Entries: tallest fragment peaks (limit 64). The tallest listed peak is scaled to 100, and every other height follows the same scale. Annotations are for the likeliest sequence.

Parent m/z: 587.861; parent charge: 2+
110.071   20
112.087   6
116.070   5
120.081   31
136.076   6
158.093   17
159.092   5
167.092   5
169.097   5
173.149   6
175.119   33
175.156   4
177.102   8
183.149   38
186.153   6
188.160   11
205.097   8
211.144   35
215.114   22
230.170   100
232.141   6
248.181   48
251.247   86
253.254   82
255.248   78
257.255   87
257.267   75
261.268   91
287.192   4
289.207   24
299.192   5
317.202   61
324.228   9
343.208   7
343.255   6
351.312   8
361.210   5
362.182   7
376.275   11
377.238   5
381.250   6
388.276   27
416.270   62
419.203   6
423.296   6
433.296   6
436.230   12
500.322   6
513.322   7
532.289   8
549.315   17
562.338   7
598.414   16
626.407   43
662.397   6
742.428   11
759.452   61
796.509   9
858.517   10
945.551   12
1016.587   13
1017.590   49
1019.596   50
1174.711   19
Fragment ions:
- 175.12: y1 +R
- 232.14: y2 +G
- 436.23: y4 +GF
- 549.32: y5 +I
- 662.40: y6 +I
- 759.45: y7 +P
- 858.52: y8 +V
- 317.20: b1 +(tmt)-S
- 416.27: b2 +V
- 513.32: b3 +P
- 626.41: b4 +I
- 796.51: b6 +IG
- 158.09: y1-NH3
- 215.11: y2-NH3
- 362.18: y3-NH3
- 419.20: y4-NH3
- 532.29: y5-NH3
- 742.43: y7-NH3
- 289.21: a1
- 388.28: a2
- 598.41: a4
- 1174.71: precursor
- 324.23: internal-PII
- 381.25: internal-PIIG
- 423.30: internal-VPII
- 112.09: imm. R-NH3
- 120.08: imm. F
- 230.17: cleaved tag
Proposed peptide: (tmt)-SVPIIGFGR (prob. 0.99)
Backbone bonds with an ion: 8 of 8 | Organism: Mytilus galloprovincialis | Measured neutral mass: 1173.707 Da | Residues the ladder does not order: none

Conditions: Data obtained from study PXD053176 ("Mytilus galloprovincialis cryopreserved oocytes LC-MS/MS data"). Derived from Mytilus galloprovincialis. Experimental condition: material: oocytes; multiplexed conditions: seawater control, DMSO 1.5 M, ethylene glycol 1.5 M, each cryoprotectant with flash freezing or monitored slow freezing; fraction: 8. Proteins were cut into peptides with trypsin. Mass spectrometer used: LTQ Orbitrap Elite.